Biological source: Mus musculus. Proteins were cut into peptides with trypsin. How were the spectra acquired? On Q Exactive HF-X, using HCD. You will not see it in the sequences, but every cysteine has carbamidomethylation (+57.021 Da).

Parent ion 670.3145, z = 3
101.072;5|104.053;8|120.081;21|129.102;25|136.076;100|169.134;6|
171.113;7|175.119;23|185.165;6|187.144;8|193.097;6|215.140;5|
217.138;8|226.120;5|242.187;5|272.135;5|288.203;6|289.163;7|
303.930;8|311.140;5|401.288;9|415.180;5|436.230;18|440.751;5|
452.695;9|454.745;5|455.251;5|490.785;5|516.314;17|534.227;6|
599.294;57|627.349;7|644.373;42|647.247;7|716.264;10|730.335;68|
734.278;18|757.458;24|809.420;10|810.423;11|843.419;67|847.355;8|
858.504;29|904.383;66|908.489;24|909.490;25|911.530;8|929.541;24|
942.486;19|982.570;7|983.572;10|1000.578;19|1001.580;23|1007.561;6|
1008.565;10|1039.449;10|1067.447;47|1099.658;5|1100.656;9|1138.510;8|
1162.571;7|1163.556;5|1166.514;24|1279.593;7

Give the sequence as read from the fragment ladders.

Converting the precursor at m/z 670.3145 (3+) to neutral mass gives 2007.922 Da.

With water plus a proton (19.018) as the starting point, the y ladder from the C-terminus reads:
y1 175.119: +156.101 = R
y2 289.163: +114.044 = N
y3 436.230: +147.067 = F
y4 599.294: +163.064 = Y
y5 730.335: +131.041 = M
y6 843.419: +113.084 = L/I
y7 942.486: +99.067 = V
y9 1162.571: +220.085 = possibly G + Y (order not shown)
From the end of the y ladder to the whole peptide (MH+): 846.36 = an open gap

b series read N-terminus first; origin at a proton (1.007):
b2 272.135: +271.128 = possibly D + R (order not shown)
b 647.247: +375.112 = an open gap
b 734.278: +87.031 = S
b 847.355: +113.077 = L/I
b 904.383: +57.028 = G
b 1067.447: +163.064 = Y
b 1166.514: +99.067 = V
b 1279.593: +113.079 = L/I

These steps get as far as (271.128 Da)(375.112 Da)SLGYVLMYFNR, leaving the gaps open. Mass does not tell L from I, so L stands for either.

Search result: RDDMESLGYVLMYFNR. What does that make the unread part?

The gap of 271.128 is RD, calculated 271.128.
The gap of 375.112 is DME, calculated 375.110.
The whole peptide comes to 2007.918 Da, against 2007.922 measured.

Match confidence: 0.99
Ions assigned: {"104.05": "imm. M", "120.08": "imm. F", "136.08": "imm. Y", "171.11": "int(LG)", "175.12": "y1", "272.14": "b2", "289.16": "y2", "311.14": "int(YF)", "415.18": "b7-H2O^2", "436.23": "y3", "452.70": "b8^2", "534.23": "b9^2", "599.29": "y4", "647.25": "b5", "716.26": "b6-H2O", "730.34": "y5", "734.28": "b6", "843.42": "y6", "847.36": "b7", "904.38": "b8", "942.49": "y7", "1039.45": "a9", "1067.45": "b9", "1162.57": "y9", "1166.51": "b10", "1279.59": "b11"}
Probably mixed in: LKQEYFVVAATLQDIIR [z=3] - b2 242.19, y2 288.20, y3 401.29, y4 516.31, y5 644.37, y6 757.46, b6 809.42, y7 858.50, b7 908.49, y8 929.54, y9 1000.58, b8 1007.56